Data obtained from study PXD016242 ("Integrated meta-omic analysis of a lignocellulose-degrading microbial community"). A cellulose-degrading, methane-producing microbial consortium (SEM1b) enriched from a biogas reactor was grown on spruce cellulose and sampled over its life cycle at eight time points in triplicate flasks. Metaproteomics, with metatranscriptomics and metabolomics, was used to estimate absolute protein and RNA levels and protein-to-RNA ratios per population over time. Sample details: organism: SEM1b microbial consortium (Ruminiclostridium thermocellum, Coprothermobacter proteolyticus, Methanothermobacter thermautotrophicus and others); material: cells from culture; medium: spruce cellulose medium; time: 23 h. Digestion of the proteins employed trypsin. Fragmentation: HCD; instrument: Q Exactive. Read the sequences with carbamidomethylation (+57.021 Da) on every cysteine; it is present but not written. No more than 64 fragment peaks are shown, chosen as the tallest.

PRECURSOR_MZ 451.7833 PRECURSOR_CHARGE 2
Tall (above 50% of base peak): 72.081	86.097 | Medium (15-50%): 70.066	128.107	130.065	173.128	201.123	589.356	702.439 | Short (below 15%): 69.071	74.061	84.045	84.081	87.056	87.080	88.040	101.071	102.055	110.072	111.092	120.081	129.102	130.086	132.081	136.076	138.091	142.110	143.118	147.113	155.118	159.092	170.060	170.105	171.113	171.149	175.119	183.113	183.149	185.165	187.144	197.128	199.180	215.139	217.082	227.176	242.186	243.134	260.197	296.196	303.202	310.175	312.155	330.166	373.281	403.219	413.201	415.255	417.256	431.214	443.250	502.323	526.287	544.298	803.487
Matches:
  VTISELLK - 0.99
Modified residues: none | Mass error: +4.0 ppm | Share of listed intensity explained: 74% | Cleavages seen: 7 of 7 | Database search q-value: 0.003 | From protein: ATP phosphoribosyltransferase regulatory subunit (hisZ, A3DJE9) | Position in protein: 410-417 | Observed mass: 901.552 Da
Peak labels:
  72.081 imm. V
  74.061 imm. T
  84.045 imm. E-H2O
  84.081 imm. K-NH3
  86.097 imm. L/I
  102.055 imm. E
  129.102 y1-H2O
  130.086 y1-NH3
  147.113 y1
  173.128 a2
  183.113 b2-H2O
  187.144 int TI-CO
  197.128 int TI-H2O
  199.180 int LL-CO
  201.123 b2
  215.139 int TI
  217.082 int SE
  227.176 int LL
  242.186 y2-H2O
  243.134 int EL
  260.197 y2
  296.196 b3-H2O
  312.155 int ISE-H2O
  330.166 int ISE
  373.281 y3
  431.214 int TISE
  443.250 int ISEL
  502.323 y4
  589.356 y5
  702.439 y6
  803.487 y7